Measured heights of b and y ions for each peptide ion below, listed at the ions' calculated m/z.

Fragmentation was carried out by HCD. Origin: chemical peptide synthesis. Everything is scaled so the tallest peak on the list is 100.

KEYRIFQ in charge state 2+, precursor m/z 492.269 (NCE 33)
[147.076,96] [y1] [258.145,6] [b2] [289.158,2] [b4 2+] [294.145,19] [y2] [345.700,2] [b5 2+] [419.235,12] [b6 2+] [421.208,1] [b3] [563.330,9] [y4] [577.309,9] [b4] [690.393,6] [b5]
[726.393,79] [y5] [837.462,19] [b6] [855.436,100] [y6]

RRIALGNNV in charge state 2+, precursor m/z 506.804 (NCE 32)
[118.086,12] [y1] [232.129,26] [y2] [249.169,4] [b4 2+] [305.711,10] [b5 2+] [313.210,11] [b2] [334.222,12] [b6 2+] [346.172,3] [y3] [391.243,61] [b7 2+] [403.194,4] [y4] [448.265,100] [b8 2+]
[497.331,5] [b4] [516.278,6] [y5] [587.315,3] [y6] [610.415,4] [b5] [667.436,10] [b6] [700.399,2] [y7] [781.479,16] [b7] [856.500,7] [y8] [895.522,5] [b8]

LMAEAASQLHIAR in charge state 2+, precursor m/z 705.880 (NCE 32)
[175.119,19] [y1] [245.132,63] [b2] [246.156,29] [y2] [316.169,33] [b3] [359.240,20] [y3] [412.741,10] [y7 2+] [445.212,14] [b4] [448.259,6] [y8 2+] [483.778,23] [y9 2+] [496.299,44] [y4]
[516.249,6] [b5] [548.299,11] [y10 2+] [583.817,41] [y11 2+] [587.286,6] [b6] [609.383,35] [y5] [649.338,15] [y12 2+] [737.442,31] [y6] [802.376,4] [b8] [824.474,100] [y7] [895.511,93] [y8]
[966.548,80] [y9] [1052.519,7] [b10] [1095.591,44] [y10] [1166.628,99] [y11] [1297.668,6] [y12]

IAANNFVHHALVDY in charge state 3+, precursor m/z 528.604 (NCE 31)
[182.081,100] [y1] [185.128,45] [b2] [256.166,6] [b3] [297.108,63] [y2] [370.208,3] [b4] [396.177,5] [y3] [484.251,4] [b5] [502.757,41] [b9 2+] [509.261,2] [y4] [538.275,74] [b10 2+]
[594.817,22] [b11 2+] [644.352,5] [b12 2+] [664.823,3] [y11 2+] [700.341,9] [y12 2+] [701.865,15] [b13 2+] [717.357,2] [y6] [735.860,12] [y13 2+] [854.416,4] [y7] [867.447,2] [b8] [953.484,3] [y8]
[1004.506,6] [b9] [1075.543,6] [b10] [1100.552,2] [y9]

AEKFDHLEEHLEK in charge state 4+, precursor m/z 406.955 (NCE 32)
[147.113,100] [y1] [201.087,48] [b2] [263.653,21] [y4 2+] [276.155,59] [y2] [328.174,7] [y5 2+] [329.182,4] [b3] [345.514,23] [y8 3+] [364.672,12] [b6 2+] [367.173,4] [b9 3+] [383.856,9] [y9 3+]
[389.239,66] [y3] [392.695,5] [y6 2+] [412.860,4] [b10 3+] [421.214,9] [b7 2+] [432.879,20] [y10 3+] [449.237,23] [y7 2+] [475.577,12] [y11 3+] [476.250,12] [b4] [485.735,7] [b8 2+] [493.569,4] [b12 3+]
[517.767,61] [y8 2+] [526.298,41] [y4] [550.256,9] [b9 2+] [575.280,45] [y9 2+] [591.277,11] [b5] [618.786,14] [b10 2+] [648.815,59] [y10 2+] [655.341,41] [y5] [712.862,2] [y11 2+] [728.336,21] [b6]
[784.384,70] [y6] [841.420,4] [b7] [897.468,43] [y7] [970.463,4] [b8] [1034.526,4] [y8] [1099.505,7] [b9] [1149.553,5] [y9]

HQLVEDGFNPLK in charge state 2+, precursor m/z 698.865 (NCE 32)
[147.113,28] [y1] [260.197,10] [y2] [266.125,100] [b2] [357.250,69] [y3] [379.209,28] [b3] [471.293,19] [y4] [478.277,24] [b4] [520.743,3] [b9 2+] [607.320,8] [b5] [618.361,3] [y5]
[675.382,36] [y6] [722.347,13] [b6] [779.368,18] [b7] [790.409,17] [y7] [919.452,29] [y8] [926.437,22] [b8] [1018.520,40] [y9] [1040.480,57] [b9] [1131.604,79] [y10] [1250.616,3] [b11]
[1259.663,26] [y11]

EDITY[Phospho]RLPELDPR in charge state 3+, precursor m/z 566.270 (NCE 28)
[175.119,5] [y1] [245.077,8] [b2] [272.172,100] [y2] [358.161,2] [b3] [500.283,2] [y4] [534.742,2] [b8 2+] [619.800,5] [y9 2+] [670.324,14] [y10 2+] [726.378,11] [y6] [726.866,2] [y11 2+]
[971.423,2] [b7] [1068.476,24] [b8]

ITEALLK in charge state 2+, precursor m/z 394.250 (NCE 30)
[147.113,9] [y1] [215.139,10] [b2] [260.197,17] [y2] [373.281,6] [y3] [415.219,14] [b4] [444.318,14] [y4] [528.303,4] [b5] [573.361,37] [y5] [674.408,100] [y6]

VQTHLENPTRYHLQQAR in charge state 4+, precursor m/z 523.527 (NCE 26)
[175.119,5] [y1] [228.134,19] [b2] [308.182,10] [y5 2+] [374.215,5] [y3] [423.899,5] [y10 3+] [502.273,10] [y4] [504.927,5] [y12 3+] [542.622,10] [y13 3+] [588.308,29] [y14 3+] [621.991,100] [y15 3+]
[635.344,14] [y10 2+] [664.677,14] [y16 3+] [692.366,14] [y11 2+] [738.871,10] [b12 2+] [756.887,10] [y12 2+] [813.429,10] [y13 2+]

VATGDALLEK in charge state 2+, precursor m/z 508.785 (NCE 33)
[147.113,27] [y1] [171.113,63] [b2] [272.160,5] [b3] [276.155,22] [y2] [329.182,78] [b4] [373.208,8] [y7 2+] [389.239,45] [y3] [423.732,5] [y8 2+] [444.209,33] [b5] [502.324,19] [y4]
[573.361,34] [y5] [688.388,24] [y6] [745.409,57] [y7] [846.457,100] [y8] [917.494,46] [y9]

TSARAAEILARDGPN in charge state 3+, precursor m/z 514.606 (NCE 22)
[133.061,2] [y1] [189.087,5] [b2] [230.114,12] [y2] [279.653,3] [b6 2+] [287.135,3] [y3] [315.154,6] [y6 2+] [344.175,22] [b7 2+] [371.696,43] [y7 2+] [400.717,43] [b8 2+] [402.162,5] [y4]
[428.238,13] [y8 2+] [457.259,26] [b9 2+] [492.777,5] [b10 2+] [558.263,18] [y5] [570.828,18] [b11 2+] [628.341,6] [b12 2+] [629.300,100] [y6] [656.852,44] [b13 2+] [677.365,15] [y13 2+] [687.342,63] [b7]
[720.881,7] [y14 2+] [742.384,50] [y7] [800.426,63] [b8] [855.468,5] [y8] [913.510,4] [b9]

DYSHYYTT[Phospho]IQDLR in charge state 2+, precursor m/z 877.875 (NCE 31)
[175.119,17] [y1] [279.098,8] [b2] [288.203,100] [y2] [503.188,55] [b4] [531.289,24] [y4] [644.373,28] [y5] [666.252,50] [b5] [695.314,16] [y10 2+] [738.830,8] [y11 2+] [829.315,25] [b6]
[930.363,7] [b7] [1089.498,19] [y8] [1252.561,17] [y9]

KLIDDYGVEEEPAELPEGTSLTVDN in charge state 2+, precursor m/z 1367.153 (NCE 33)
[133.061,11] [y1] [242.186,3] [b2] [248.088,53] [y2] [347.156,14] [y3] [355.270,12] [b3] [448.204,22] [y4] [470.297,16] [b4] [561.288,10] [y5] [648.320,7] [y6] [694.833,2] [b12 2+]
[748.388,23] [b6] [749.368,16] [y7] [794.872,5] [b14 2+] [805.409,11] [b7] [806.389,10] [y8] [851.415,2] [b15 2+] [904.477,45] [b8] [935.432,2] [y9] [1032.484,100] [y10] [1043.497,2] [b19 2+]
[1145.568,17] [y11] [1162.563,19] [b10] [1274.611,6] [y12] [1291.605,46] [b11] [1442.701,5] [y14] [1459.695,4] [b13] [1588.738,3] [b14] [1701.822,2] [b15]